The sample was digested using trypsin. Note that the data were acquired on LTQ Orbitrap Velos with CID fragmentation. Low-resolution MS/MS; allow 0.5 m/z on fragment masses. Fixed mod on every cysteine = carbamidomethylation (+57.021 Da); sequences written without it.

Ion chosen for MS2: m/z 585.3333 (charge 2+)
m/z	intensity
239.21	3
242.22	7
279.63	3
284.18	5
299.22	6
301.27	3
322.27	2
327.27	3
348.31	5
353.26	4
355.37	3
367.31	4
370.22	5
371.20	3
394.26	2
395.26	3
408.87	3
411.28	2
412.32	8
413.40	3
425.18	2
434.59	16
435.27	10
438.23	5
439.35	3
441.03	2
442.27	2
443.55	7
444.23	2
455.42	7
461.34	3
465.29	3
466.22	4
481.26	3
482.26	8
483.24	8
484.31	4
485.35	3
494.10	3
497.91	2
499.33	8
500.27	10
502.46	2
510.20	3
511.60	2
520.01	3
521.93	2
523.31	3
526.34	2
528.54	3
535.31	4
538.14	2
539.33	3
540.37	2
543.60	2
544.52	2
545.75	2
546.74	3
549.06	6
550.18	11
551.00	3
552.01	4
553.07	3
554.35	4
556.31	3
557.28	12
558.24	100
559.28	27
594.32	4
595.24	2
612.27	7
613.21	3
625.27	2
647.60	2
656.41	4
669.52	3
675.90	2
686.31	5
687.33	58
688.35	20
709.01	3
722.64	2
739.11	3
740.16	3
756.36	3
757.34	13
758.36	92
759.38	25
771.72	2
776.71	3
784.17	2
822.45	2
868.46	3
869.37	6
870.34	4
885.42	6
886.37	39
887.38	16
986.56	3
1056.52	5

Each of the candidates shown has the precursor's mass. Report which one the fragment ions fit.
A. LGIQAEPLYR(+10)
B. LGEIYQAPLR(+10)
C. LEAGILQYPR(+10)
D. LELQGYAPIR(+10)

A. Matching the b and y ions to the spectrum gives 16 for A, 10 for B, 5 for C and 6 for D.

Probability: 0.99
Explained peaks: 558.24 is y(4), 687.33 is y(5), 758.36 is y(6), 886.37 is y(7), 500.27 is y(8)++, 1056.52 is y(9), 284.18 is b(3), 412.32 is b(4), 612.27 is b(6), 822.45 is b(8), 869.37 is y(7)-NH3, 434.59 is y(7)-H2O++, 394.26 is b(4)-H2O, 395.26 is b(4)-NH3, 465.29 is b(5)-H2O, 466.22 is b(5)-NH3, 594.32 is b(6)-H2O, 413.40 is b(4) iso1, 559.28 is y(4) iso1, 613.21 is b(6) iso1, 688.35 is y(5) iso1, 759.38 is y(6) iso1, 870.34 is y(7)-NH3 iso1, 887.38 is y(7) iso1